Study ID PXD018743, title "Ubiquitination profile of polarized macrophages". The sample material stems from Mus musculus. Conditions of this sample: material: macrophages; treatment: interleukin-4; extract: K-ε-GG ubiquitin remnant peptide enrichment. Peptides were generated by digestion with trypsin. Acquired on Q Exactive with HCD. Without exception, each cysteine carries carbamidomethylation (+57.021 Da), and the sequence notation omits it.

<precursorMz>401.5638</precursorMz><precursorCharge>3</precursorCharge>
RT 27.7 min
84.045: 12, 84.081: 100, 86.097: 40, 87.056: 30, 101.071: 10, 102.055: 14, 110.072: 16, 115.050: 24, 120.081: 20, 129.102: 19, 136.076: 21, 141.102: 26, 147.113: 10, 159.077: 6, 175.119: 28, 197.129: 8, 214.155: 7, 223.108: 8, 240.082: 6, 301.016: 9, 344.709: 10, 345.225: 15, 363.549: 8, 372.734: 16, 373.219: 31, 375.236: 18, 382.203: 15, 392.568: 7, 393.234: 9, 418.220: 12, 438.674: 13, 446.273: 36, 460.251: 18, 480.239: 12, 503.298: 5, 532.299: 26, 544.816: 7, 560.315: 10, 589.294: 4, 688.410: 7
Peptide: FRNPK(gg)ASLR
Estimated confidence: 99%
Molecular formula: C52H87N19O14; Monoisotopic mass: 1201.6680 Da; Mass error: +1.3 ppm; Bonds covered: 5 of 8; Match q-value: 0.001; Protein match: Caspase recruitment domain-containing protein 19 (Card19, Q9D1I2); Residues: 51-59; Measured neutral mass: 1201.670 Da; Stretches of unproven order: F1-N3, S7-L8
Peak annotations:
y1 175.119
y3 375.236
y4 446.273
y5 688.410
y5^2 344.709
y6^2 393.234
b3 418.220
immonium L/I 86.097
immonium N 87.056
immonium F 120.081